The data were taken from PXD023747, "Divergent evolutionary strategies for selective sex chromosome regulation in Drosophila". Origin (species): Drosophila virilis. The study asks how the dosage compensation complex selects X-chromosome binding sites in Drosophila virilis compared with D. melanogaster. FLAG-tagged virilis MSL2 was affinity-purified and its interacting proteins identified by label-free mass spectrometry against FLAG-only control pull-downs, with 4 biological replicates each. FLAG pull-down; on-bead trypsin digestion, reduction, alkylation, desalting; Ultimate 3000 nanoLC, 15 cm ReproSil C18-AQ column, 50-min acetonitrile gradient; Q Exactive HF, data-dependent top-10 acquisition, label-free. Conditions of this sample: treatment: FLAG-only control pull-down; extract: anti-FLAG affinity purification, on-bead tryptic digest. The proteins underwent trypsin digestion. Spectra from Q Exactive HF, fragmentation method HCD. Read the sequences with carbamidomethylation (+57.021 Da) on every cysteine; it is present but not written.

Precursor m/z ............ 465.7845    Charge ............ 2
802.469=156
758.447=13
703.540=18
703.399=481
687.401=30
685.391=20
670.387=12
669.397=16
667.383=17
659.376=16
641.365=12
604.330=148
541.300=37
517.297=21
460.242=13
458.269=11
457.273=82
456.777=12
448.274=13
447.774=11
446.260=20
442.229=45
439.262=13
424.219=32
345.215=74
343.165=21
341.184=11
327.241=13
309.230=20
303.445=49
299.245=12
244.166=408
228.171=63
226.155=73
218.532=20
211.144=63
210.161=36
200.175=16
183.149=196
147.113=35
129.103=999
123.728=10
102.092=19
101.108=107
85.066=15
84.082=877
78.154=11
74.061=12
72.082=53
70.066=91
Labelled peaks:
- y1, 147.113
- y2, 244.166
- y3, 345.215
- y4, 446.260
- y5, 517.297
- y6, 604.330
- y7, 703.399
- y8, 802.469
- b2, 228.171
- b3, 327.241
- b7, 687.401
- y1-H2O, 129.103
- y2-H2O, 226.155
- y7-H2O, 685.391
- b2-H2O, 210.161
- b2-NH3, 211.144
- b3-H2O, 309.230
- b7-H2O, 669.397
- b7-NH3, 670.387
- a1, 101.108
- a2, 200.175
- a3, 299.245
- precursor-H2O++, 456.777
- precursor-NH3++, 457.273
- immonium P, 70.066
- immonium V, 72.082
- immonium T, 74.061
- immonium K-NH3, 84.082
Candidate: KVVSATTPK - 0.99
Modifications: none
Monoisotopic mass: 929.5546 Da
Mass error: -0.1 ppm
Intensity explained: 87%
Observed mass: 929.554 Da
Residues whose order the peaks leave open: none